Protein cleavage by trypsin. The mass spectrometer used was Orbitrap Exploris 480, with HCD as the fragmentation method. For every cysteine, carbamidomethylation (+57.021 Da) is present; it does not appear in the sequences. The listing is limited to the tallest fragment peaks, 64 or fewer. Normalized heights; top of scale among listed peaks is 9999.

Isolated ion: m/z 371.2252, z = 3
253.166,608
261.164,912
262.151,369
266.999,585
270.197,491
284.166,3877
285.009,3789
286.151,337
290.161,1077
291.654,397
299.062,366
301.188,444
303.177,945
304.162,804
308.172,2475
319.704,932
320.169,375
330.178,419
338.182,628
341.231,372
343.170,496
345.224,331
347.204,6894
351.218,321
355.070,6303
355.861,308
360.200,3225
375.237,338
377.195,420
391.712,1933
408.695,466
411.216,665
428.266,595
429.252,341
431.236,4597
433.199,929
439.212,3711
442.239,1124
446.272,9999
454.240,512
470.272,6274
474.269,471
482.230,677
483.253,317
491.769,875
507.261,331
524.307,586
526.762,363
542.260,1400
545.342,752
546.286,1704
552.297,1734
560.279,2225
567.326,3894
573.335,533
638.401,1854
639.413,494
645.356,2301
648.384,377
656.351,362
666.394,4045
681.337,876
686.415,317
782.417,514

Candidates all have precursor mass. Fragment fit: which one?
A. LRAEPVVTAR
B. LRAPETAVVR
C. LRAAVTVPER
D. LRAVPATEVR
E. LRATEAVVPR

A (LRAEPVVTAR). Counting the matched b and y ions gives 8 for A, 5 for B, 3 for C, 2 for D and 2 for E.

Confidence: very high, 99%
Assigned peaks:
  347.204 y3
  446.272 y4
  545.342 y5
  341.231 b3
  470.272 b4
  567.326 b5
  284.166 b5++
  666.394 b6
  330.178 y3-NH3
  428.266 y4-H2O
  253.166 b2-NH3
  648.384 b6-H2O
  638.401 a6
  454.240 int RAEP
Likely interfering peptide: HVAMLEAGQR (3+), giving y2 303.177, b3 308.172, y3 360.200, y4 431.236, b4 439.212, b5 552.297, y5 560.279, b6 681.337